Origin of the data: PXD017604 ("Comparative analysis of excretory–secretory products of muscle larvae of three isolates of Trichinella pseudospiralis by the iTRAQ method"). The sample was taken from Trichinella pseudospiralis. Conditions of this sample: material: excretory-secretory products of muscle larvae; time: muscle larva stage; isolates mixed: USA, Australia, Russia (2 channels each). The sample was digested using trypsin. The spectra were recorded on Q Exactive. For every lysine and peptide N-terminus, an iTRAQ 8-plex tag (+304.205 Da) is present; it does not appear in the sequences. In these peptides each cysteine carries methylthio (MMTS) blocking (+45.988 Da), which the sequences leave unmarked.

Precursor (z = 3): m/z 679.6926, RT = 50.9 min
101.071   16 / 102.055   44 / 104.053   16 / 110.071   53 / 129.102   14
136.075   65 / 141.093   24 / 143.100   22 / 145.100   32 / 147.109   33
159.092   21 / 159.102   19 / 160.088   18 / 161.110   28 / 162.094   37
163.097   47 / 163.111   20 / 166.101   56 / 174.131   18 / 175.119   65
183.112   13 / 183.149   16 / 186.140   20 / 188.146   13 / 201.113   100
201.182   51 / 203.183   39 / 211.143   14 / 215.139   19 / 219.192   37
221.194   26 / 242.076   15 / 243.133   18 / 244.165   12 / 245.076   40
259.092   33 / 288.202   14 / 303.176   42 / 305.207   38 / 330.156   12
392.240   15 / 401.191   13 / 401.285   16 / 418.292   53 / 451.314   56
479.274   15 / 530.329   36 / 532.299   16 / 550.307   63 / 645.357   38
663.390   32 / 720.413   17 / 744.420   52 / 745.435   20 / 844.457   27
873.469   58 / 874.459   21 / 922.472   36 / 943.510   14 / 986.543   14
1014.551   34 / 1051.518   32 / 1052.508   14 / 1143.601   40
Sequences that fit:
1. SSALGSDELEVDELLR, probability 99%
Modified residues: only the fixed ones | Molecular formula: C79[13C]7H145N22[15N]O33 | Precursor error: -1.0 ppm | Bonds covered: 14 of 15 | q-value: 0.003 | Peptide ends: one end was not made by the enzyme
Marked peaks:
- 102.055: E immonium
- 175.119: y1
- 288.202: y2
- 392.240: b1
- 401.285: y3
- 479.274: b2
- 530.329: y4
- 532.299: b3-H2O
- 550.307: b3
- 645.357: y5
- 663.390: b4
- 720.413: b5
- 744.420: y6
- 873.469: y7
- 922.472: b7
- 986.543: y8
- 1051.518: b8